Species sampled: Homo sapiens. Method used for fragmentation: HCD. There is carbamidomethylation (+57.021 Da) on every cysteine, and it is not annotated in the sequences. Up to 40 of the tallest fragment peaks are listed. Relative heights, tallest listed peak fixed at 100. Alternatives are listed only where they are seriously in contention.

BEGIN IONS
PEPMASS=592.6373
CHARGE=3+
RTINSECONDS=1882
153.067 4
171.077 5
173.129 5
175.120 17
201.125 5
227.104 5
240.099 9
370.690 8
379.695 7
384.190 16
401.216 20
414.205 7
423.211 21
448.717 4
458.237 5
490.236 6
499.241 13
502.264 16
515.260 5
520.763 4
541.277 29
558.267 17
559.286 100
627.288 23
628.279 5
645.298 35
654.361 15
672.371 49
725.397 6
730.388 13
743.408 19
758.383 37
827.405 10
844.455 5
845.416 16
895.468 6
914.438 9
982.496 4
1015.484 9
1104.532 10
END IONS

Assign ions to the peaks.
175.120 is y1 +R | 401.216 is y3 +PE | 502.264 is y4 +T | 559.286 is y5 +G | 672.371 is y6 +L | 743.408 is y7 +A | 844.455 is y8 +T | 558.267 is b5 | 645.298 is b6 +S | 758.383 is b7 +L | 379.695 is b7 2+ | 845.416 is b8 +S | 423.211 is b8 2+ | 1104.532 is b11 +STA | 384.190 is y3-NH3 | 541.277 is y5-H2O | 654.361 is y6-H2O | 725.397 is y7-H2O | 627.288 is b6-H2O | 370.690 is b7-H2O 2+ | 827.405 is b8-H2O | 414.205 is b8-H2O 2+ | 914.438 is b9-H2O | 1015.484 is b10-H2O | 730.388 is a7 | 173.129 is internal SL-CO | 201.125 is internal SL | 227.104 is internal PE

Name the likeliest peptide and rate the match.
{"RQSGESLSSTALGTPER": "very strong"}

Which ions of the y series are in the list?
y1, y3, y4, y5, y6, y7 and y8.

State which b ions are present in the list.
b5, b6, b7, b8 and b11.

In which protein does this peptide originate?
Transcription factor SOX-5 (SOX5, P35711), residues 118 to 134.